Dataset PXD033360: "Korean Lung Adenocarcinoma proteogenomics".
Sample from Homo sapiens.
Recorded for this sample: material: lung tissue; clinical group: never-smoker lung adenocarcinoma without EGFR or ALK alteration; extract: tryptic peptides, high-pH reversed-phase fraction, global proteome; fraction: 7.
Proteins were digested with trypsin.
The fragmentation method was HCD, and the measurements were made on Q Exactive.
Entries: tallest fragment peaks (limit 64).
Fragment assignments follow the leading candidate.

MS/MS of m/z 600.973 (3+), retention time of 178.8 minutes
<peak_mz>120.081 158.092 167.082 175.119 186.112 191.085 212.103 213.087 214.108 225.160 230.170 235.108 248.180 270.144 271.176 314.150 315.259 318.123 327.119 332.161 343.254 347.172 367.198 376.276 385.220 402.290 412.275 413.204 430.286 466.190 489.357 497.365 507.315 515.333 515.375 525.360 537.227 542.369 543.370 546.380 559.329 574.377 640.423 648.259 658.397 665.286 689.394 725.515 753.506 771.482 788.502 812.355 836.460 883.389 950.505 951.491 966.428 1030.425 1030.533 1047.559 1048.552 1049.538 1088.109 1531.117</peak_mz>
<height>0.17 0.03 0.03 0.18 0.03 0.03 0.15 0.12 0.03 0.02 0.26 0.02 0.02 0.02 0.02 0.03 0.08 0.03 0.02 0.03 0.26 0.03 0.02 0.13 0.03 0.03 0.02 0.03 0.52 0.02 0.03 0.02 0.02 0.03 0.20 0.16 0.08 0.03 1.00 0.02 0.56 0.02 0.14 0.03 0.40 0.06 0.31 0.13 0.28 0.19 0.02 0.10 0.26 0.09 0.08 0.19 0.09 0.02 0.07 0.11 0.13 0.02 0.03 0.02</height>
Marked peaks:
- 175.119: y1 +R
- 466.190: y3 +MC[Carbamidomethyl]
- 537.227: y4 +A
- 665.286: y5 +Q
- 812.355: y6 +F
- 883.389: y7 +A
- 1030.425: y8 +M[Oxidation]
- 343.254: b1 +[TMT6plex]-I
- 559.329: b3 +TD
- 658.397: b4 +V
- 771.482: b5 +I
- 158.092: y1-NH3
- 318.123: y2-NH3
- 648.259: y5-NH3
- 966.428: y8-CH4SO
- 315.259: a1
- 347.172: int AFQ
- 120.081: Imm-F
- 230.170: cleaved tag
Rank 1: [TMT6plex]-ITDVIM[Oxidation]AFQAMC[Carbamidomethyl]R
Conf.: 99%
Other candidates: none in contention
Modified residues: a TMT 6/10/11-plex tag on the N-terminus, oxidation on M6 and carbamidomethylation on C12
Monoisotopic mass: 1799.8935 Da
Intensity explained: 37%
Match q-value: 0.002
Order not fixed by the main ion series: T2-D3, M11-C12